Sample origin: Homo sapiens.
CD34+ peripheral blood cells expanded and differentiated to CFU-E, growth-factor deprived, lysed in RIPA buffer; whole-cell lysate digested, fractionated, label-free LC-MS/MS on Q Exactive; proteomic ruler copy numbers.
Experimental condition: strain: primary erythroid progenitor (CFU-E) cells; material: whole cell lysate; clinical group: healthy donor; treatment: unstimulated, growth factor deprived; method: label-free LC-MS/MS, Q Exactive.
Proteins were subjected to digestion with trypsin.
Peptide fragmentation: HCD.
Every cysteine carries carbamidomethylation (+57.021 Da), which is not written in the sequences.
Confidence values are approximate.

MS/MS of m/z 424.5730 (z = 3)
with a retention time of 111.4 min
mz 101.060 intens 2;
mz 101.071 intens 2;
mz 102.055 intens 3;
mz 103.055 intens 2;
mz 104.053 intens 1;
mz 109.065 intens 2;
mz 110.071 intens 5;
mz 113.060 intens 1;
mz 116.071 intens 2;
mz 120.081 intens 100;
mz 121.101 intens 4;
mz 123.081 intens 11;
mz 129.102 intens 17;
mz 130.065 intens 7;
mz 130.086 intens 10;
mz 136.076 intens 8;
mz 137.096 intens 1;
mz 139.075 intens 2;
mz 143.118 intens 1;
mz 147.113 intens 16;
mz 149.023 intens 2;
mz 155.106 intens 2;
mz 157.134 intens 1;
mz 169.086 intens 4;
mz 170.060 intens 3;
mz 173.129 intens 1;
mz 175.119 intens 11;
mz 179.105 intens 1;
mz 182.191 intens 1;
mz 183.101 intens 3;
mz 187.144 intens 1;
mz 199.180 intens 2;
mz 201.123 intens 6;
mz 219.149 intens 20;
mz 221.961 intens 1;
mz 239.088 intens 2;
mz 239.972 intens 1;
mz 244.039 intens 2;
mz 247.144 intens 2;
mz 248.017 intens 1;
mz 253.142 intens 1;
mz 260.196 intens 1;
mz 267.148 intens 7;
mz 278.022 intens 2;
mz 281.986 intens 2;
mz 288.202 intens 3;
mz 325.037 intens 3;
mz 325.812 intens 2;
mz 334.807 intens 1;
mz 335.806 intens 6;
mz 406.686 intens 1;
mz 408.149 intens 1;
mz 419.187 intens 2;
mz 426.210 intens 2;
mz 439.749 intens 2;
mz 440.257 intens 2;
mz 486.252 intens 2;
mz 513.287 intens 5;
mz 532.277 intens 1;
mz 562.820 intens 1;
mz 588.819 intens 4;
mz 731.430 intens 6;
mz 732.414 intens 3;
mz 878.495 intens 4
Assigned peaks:
- 147.113: y1 +K
- 731.430: y6
- 878.495: y7 +F
- 439.749: y7 2+
- 513.287: y8 2+ +F
- 562.820: y9 2+ +V
- 247.144: b2 +FV
- 129.102: y1-H2O
- 130.086: y1-NH3
- 219.149: a2
- 486.252: int. DKEL
- 102.055: imm. E
- 120.081: imm. F
Peptide: FVFFDKELVK
How sure: near certain
Formula: C64H94N12O15; Calculated monoisotopic mass: 1270.6962 Da; Intensity explained: 57%; Backbone bonds with an ion: 5 of 9; Taxon: Homo sapiens; Precursor neutral mass: 1270.697 Da; Residues whose order the peaks leave open: D5-V9